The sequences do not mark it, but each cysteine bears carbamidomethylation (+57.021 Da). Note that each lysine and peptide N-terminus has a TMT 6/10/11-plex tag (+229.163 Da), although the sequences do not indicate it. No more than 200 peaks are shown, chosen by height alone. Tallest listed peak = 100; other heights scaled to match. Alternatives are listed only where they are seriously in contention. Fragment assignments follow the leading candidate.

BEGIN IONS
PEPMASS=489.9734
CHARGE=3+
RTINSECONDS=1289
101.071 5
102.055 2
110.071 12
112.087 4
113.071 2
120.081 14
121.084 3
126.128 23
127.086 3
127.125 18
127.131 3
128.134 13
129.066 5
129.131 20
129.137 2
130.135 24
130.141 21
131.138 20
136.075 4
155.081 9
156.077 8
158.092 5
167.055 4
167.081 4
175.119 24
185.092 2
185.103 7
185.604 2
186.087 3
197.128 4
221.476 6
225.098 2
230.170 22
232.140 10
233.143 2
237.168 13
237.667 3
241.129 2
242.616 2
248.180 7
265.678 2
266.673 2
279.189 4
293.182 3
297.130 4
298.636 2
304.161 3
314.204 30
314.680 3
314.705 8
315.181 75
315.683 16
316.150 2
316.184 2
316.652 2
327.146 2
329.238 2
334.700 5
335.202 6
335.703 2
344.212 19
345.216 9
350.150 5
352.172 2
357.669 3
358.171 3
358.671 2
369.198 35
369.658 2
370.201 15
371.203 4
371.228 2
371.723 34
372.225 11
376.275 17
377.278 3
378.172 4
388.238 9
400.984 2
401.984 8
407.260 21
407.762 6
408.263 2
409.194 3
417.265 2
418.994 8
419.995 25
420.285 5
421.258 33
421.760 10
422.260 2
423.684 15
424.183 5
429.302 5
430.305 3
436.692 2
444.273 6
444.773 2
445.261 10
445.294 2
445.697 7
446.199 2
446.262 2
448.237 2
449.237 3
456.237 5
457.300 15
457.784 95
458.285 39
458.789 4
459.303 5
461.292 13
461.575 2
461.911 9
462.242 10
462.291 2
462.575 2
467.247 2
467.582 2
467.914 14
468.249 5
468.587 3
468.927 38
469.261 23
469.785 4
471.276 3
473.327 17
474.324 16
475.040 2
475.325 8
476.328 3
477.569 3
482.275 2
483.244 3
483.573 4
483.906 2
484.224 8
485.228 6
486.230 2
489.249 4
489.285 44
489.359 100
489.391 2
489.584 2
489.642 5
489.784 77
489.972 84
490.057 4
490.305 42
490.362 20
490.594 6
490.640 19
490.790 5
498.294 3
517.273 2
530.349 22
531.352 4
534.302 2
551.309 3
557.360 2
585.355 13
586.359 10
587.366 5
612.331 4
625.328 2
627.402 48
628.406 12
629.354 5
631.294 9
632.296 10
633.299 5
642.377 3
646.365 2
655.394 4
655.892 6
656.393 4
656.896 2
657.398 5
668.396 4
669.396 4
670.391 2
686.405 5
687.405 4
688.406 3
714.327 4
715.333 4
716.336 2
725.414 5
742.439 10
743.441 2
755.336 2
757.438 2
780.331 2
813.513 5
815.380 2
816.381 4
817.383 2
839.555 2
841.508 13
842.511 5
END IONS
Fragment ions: 101.071 [imm(Q)], 112.087 [imm(R-NH3)], 126.128 [reporter], 127.125 [reporter], 127.131 [reporter], 128.134 [reporter], 129.131 [reporter], 129.137 [reporter], 130.135 [reporter], 130.141 [reporter], 131.138 [reporter], 230.170 [cleaved tag], 237.168 [y2^2], 237.667 [y2^2+i], 265.678 [y3^2], 314.204 [y4^2], 314.705 [y4^2+i], 315.181 [b3^2], 315.683 [b3^2+i], 316.184 [b3^2+2i], 371.723 [b4^2], 372.225 [b4^2+i], 376.275 [y1], 377.278 [y1+i], 421.258 [b5^2], 421.760 [b5^2+i], 422.260 [b5^2+2i], 469.785 [b6^2], 473.327 [y2], 489.972 [parent^3], 490.305 [parent^3+i], 490.640 [parent^3+2i], 498.294 [b7^2], 530.349 [y3], 531.352 [y3+i], 612.331 [b3-NH3], 627.402 [y4], 628.406 [y4+i], 629.354 [b3], 725.414 [b4-NH3], 742.439 [b4], 743.441 [b4+i], 813.513 [a5], 839.555 [y6], 841.508 [b5], 842.511 [b5+i]
Proposed sequence: RQDLVPGPK 0.99
Elemental formula: C60[13C]8H116N16[15N]2O17
Calculated monoisotopic mass: 1466.8975 Da
Error: +0.6 ppm
Explained intensity: 38%
Precursor neutral mass: 1466.898 Da
Residues whose order the peaks leave open: R1-D3

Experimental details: In terms of species, the sample is from Oceanidesulfovibrio marinus. The sample: run type: fraction series; strain: CS1; material: cells. Proteolysis: trypsin. Recorded with HCD fragmentation (instrument: Q Exactive Plus).